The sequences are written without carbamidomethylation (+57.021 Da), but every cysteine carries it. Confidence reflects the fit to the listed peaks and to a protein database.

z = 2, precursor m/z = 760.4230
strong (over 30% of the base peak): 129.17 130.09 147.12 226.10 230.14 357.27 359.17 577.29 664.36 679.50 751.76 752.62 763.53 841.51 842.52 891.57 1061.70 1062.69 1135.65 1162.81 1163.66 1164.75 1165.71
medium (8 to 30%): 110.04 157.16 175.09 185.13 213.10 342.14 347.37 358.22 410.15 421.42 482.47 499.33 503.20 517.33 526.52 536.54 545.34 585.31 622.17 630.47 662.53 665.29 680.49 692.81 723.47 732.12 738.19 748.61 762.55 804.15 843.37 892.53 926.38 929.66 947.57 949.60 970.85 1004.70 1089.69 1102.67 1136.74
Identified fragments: 147.12 is y1 | 357.27 is y3 | 679.50 is y6 | 841.51 is b7 | 421.42 is b7^2 | 1163.66 is b10 | 129.17 is a1 | 751.76 is parent-H2O^2 | 358.22 is y3 iso1 | 842.52 is b7 iso1
Putative peptide: RNPVTWSPPQPLK (confidence 90%)
Chemical formula: C70H110N20O18; Calculated mass: 1518.8307 Da; Explained intensity: 23%; Bonds covered: 3 of 12; Source protein: Uncharacterized protein (TGME49_246720, A0A125YIW9); Taxon: Toxoplasma gondii

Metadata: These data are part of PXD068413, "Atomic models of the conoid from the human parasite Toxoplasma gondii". Sample species: Toxoplasma gondii. Digestion enzyme: trypsin. Tandem mass spectra were obtained on Orbitrap Eclipse. MS2 resolution: low (0.5 m/z tolerance).